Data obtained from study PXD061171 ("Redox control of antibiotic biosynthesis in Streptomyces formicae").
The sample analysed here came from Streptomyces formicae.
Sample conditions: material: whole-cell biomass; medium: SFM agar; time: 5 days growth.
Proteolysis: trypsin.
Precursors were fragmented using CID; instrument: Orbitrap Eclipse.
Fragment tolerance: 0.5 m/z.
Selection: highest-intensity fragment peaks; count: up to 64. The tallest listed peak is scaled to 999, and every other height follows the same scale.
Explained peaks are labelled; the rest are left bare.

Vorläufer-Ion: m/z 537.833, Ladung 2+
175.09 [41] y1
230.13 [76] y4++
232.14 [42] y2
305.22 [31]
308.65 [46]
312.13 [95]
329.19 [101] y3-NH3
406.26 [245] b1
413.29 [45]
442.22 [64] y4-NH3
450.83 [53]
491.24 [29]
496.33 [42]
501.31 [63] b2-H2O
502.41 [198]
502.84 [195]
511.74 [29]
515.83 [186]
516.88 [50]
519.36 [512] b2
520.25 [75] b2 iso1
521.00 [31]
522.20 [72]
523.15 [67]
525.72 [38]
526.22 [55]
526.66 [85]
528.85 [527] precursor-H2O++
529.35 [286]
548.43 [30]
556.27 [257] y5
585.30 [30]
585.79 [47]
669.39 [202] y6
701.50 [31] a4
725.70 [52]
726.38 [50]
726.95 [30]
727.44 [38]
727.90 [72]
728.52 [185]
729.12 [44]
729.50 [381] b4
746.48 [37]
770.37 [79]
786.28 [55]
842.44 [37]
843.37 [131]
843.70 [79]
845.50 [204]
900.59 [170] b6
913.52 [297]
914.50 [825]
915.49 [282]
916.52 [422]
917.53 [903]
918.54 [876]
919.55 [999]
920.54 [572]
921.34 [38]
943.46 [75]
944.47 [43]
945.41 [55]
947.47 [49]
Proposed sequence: [TMTpro]-TLPINGR
Est. probability: 99%
Modifications: a TMTpro tag on the N-terminus
Molecular formula: C41[13C]7H84N12[15N]2O13
Intensity explained: 25%
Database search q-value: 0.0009
Order not shown by the fragments: none